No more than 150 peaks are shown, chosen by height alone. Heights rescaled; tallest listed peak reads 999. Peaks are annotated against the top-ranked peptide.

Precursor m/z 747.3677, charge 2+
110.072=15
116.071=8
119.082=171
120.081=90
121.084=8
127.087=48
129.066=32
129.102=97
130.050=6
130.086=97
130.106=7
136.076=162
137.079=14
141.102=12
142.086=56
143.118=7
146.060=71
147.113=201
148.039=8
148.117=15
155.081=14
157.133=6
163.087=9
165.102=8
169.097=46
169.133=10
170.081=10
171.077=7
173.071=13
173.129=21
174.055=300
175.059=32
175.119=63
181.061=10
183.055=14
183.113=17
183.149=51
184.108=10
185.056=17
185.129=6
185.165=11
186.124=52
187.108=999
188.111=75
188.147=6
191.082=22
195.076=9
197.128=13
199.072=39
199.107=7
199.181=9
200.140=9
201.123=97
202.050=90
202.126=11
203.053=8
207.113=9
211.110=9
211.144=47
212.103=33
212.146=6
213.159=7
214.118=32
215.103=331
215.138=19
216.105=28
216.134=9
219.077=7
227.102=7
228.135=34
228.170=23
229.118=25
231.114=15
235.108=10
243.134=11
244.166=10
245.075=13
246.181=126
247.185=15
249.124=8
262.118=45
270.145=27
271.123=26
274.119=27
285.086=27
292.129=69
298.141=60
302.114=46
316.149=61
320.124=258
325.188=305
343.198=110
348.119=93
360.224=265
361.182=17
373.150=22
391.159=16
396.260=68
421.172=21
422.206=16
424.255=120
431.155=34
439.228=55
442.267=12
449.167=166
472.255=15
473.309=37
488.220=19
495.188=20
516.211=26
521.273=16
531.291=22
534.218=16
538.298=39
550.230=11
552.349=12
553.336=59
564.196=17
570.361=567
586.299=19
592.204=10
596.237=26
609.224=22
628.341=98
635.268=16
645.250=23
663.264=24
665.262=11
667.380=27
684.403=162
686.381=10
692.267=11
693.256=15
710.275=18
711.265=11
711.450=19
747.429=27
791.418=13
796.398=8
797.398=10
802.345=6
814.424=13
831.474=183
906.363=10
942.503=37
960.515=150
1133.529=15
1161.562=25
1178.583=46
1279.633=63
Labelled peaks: 120.081 -> Imm-F, 121.084 -> Imm-F M+1, 129.102 -> y1-H2O, 130.086 -> y1-NH3, 130.106 -> y1-H2O M+1, 147.113 -> y1, 148.117 -> y1 M+1, 173.129 -> int. VT-CO, 183.113 -> int. VT-H2O, 183.149 -> int. PL-CO, 184.108 -> int. NP-CO, 186.124 -> int. NV-CO, 187.108 -> a2, 188.111 -> a2 M+1, 200.140 -> int. LN-CO, 201.123 -> int. VT, 202.126 -> int. VT M+1, 211.144 -> int. PL, 212.103 -> int. NP, 212.146 -> int. PL M+1, 214.118 -> int. NV, 215.103 -> b2, 216.105 -> b2 M+1, 228.135 -> int. LN, 228.170 -> y2-H2O, 246.181 -> y2, 247.185 -> y2 M+1, 262.118 -> int. FN, 292.129 -> int. TW(+31.99)-CO, 298.141 -> b3-H2O, 302.114 -> int. TW(+31.99)-H2O, 316.149 -> b3, 320.124 -> int. TW(+31.99), 325.188 -> int. NPL, 343.198 -> y3-NH3, 348.119 -> int. W(+31.99)E, 360.224 -> y3, 373.150 -> int. EFN-H2O, 391.159 -> int. EFN, 424.255 -> int. PLNV, 431.155 -> int. TW(+31.99)E-H2O, 439.228 -> int. NPLN, 449.167 -> int. TW(+31.99)E, 472.255 -> int. FNPL, 473.309 -> y4, 495.188 -> int. W(+31.99)EF, 516.211 -> b4-H2O, 534.218 -> b4, 553.336 -> y5-NH3, 570.361 -> y5, 596.237 -> int. TW(+31.99)EF, 635.268 -> a5, 645.250 -> b5-H2O, 663.264 -> b5, 667.380 -> y6-NH3, 684.403 -> y6, 831.474 -> y7, 906.363 -> b7-H2O, 942.503 -> y8-H2O, 960.515 -> y8, 1161.562 -> y9-NH3, 1178.583 -> y9, 1279.633 -> y10
Likeliest peptide: DVTW(+31.99)EFNPLNVK
Est. probability: 90%
Mods: dioxidation on W4; Theoretical neutral mass: 1492.7198 Da; Error: +0.7 ppm; Share of listed intensity explained: 72%; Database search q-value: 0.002; Source protein: H(+)-transporting two-sector ATPase (LOC118267501, A0A9R0D243); Protein positions: 130-141; Observed mass: 1492.721 Da; Order not fixed by the main ion series: D1-V2

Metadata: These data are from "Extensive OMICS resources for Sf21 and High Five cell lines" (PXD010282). The study's record names Spodoptera frugiperda and Trichoplusia ni. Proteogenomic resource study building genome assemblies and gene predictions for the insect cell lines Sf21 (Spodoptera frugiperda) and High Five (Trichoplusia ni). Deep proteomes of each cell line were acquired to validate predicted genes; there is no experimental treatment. The sample: strain: Sf21; material: cells; extract: tryptic peptides, high pH reversed-phase prefractionated; method: MaxQuant Andromeda peak list, HCD FTMS. The peptides result from digestion with trypsin. Where isotope peaks gave a fragment's charge, it was converted to its singly charged m/z.